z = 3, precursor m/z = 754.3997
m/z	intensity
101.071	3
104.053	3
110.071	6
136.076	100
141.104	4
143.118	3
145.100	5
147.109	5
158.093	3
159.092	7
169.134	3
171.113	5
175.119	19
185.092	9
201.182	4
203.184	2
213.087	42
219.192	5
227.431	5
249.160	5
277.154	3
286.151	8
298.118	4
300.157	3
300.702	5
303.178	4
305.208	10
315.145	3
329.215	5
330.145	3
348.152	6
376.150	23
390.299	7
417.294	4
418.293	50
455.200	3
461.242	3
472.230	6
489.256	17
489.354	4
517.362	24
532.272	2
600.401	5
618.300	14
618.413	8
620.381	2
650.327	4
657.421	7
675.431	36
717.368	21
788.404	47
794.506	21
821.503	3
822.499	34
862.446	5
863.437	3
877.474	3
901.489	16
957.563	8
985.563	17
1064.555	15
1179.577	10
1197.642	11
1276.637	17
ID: [iTRAQ8plex]-LVTGFYPDYIAVEWQR
Conf.: 99%
Next best: n/a
Chemical formula: C101[13C]7H157N24[15N]O28; Calculated mass: 2260.1835 Da; Explained intensity: 84%; Bonds covered: 15 of 15; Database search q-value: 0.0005; Precursor neutral mass: 2260.177 Da
Marked peaks: {"y1": 175.12, "y2": 303.18, "y3": 489.26, "y4": 618.30, "y5": 717.37, "y6": 788.40, "y7": 901.49, "y8": 1064.56, "y9": 1179.58, "y10": 1276.64, "b1": 418.29, "b2": 517.36, "b3": 618.41, "b4": 675.43, "b5": 822.50, "b6": 985.56, "b8": 1197.64, "y1-NH3": 158.09, "y2-NH3": 286.15, "y3-NH3": 472.23, "b3-H2O": 600.40, "b4-H2O": 657.42, "a1": 390.30, "a5": 794.51, "int AV-CO": 143.12, "int AV": 171.11, "int PD-CO": 185.09, "int PD": 213.09, "int YI-CO": 249.16, "int YI": 277.15, "int AVE": 300.16, "int WQ": 315.15, "int YPD": 376.15, "imm(Q)": 101.07, "imm(Y)": 136.08, "imm(W)": 159.09}

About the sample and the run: The sample comes from Capra hircus. The sample: strain: Anhui white goat; material: ovary; itraq mix: prepubertal and pubertal ovaries. Proteins were subjected to digestion with trypsin. Instrument: Q Exactive HF.